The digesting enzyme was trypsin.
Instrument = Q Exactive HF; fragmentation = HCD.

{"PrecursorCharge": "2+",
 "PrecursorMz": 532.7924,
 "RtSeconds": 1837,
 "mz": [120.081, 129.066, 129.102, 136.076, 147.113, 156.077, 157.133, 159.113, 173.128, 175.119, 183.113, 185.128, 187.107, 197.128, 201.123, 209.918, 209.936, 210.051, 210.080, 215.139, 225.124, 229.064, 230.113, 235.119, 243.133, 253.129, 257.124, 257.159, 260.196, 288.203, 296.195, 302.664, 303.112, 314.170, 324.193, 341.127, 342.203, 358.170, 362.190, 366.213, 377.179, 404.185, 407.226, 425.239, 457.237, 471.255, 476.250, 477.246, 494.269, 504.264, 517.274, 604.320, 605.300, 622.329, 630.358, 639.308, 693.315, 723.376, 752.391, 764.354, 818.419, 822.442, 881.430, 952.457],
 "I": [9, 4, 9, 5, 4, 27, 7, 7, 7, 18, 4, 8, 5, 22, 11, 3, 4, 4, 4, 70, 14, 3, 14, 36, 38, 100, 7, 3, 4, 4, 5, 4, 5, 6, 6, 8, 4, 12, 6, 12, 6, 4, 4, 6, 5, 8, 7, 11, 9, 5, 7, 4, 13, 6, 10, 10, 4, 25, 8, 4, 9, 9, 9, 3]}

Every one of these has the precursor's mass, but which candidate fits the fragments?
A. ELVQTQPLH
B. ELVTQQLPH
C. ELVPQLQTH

Option B. Tally of matched b and y ions: 8 for A, 10 for B and 7 for C.

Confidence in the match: near certain
Peak annotations:
  156.08 y1
  173.13 internal-VT-CO
  183.11 internal-VT-H2O
  201.12 internal-VT
  215.14 a2
  225.12 b2-H2O
  230.11 internal-TQ
  235.12 y2-H2O
  243.13 b2
  253.13 y2
  257.12 internal-QQ
  324.19 b3-H2O
  342.20 b3
  358.17 internal-TQQ
  362.19 y6^2+
  366.21 y3
  425.24 b4-H2O
  457.24 internal-VTQQ
  471.26 internal-TQQL
  477.25 y4-NH3
  494.27 y4
  605.30 y5-NH3
  622.33 y5
  723.38 y6
  822.44 y7